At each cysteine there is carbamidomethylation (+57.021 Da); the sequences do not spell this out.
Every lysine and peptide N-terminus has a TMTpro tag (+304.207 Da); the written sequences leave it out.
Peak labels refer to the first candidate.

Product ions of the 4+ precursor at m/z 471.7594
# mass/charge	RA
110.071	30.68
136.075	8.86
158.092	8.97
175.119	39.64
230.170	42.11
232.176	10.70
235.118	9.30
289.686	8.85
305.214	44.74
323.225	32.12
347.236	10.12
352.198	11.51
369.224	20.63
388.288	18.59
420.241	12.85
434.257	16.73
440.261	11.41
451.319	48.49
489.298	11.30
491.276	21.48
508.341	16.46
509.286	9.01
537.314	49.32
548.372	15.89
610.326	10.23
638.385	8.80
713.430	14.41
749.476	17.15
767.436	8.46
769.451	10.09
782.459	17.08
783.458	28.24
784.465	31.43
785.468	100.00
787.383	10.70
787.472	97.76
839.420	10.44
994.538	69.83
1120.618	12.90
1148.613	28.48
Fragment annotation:
ion	m/z
b6	994.538
y5	537.314
intact tag	305.214
y1	175.119
imm H	110.071
b8	1148.613
y3	369.224
b4	782.459
a8	1120.618
y3-NH3	352.198
y4	440.261
b9 2+	610.326
y1-NH3	158.092
Suggested sequence: RPHSPDPGAQPAPPR
Probability correct: 99%
Modifications: only the fixed ones
Formula: C76[13C]7H131N25[15N]2O23
Matched intensity: 36%
Backbone bonds with an ion: 8 of 14
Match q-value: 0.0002
Protein match: Selenoprotein N (Selenon, D3Z2R5)
Position in protein: 10-24
Protein's organism: Mus musculus

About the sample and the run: In terms of species, the sample is from Mus musculus. For digestion, trypsin was used. Mass spectrometer: Orbitrap Fusion Lumos.